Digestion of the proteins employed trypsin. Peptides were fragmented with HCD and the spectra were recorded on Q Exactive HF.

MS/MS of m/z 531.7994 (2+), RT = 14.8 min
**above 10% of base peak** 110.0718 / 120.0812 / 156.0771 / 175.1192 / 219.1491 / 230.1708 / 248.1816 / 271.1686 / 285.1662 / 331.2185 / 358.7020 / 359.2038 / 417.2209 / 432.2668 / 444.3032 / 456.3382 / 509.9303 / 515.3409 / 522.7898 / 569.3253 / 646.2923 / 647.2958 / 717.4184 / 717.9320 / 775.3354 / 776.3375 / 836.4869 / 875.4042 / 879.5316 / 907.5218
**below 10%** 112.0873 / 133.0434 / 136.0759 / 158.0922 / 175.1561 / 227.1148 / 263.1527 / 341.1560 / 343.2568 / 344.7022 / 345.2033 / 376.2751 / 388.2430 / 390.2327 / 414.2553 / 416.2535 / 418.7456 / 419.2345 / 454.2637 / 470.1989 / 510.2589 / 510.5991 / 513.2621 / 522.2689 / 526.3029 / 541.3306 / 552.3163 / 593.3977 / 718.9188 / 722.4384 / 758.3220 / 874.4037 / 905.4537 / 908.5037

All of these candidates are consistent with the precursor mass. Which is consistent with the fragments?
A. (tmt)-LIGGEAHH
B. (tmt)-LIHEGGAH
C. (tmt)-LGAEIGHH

(tmt)-LIHEGGAH, candidate B. Matched b and y ions by option: 5 for A, 13 for B and 4 for C.

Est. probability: 0.99
Matched peaks: imm H = 110.0718, y1 = 156.0771, y2 = 227.1148, whole tag = 230.1708, y4 = 341.1560, b1 = 343.2568, b5^2 = 390.2327, b6^2 = 418.7456, b7^2 = 454.2637, b2 = 456.3382, y5 = 470.1989, precursor-H2O^2 = 522.7898, b3 = 593.3977, b4 = 722.4384, b6 = 836.4869, a7 = 879.5316, b7 = 907.5218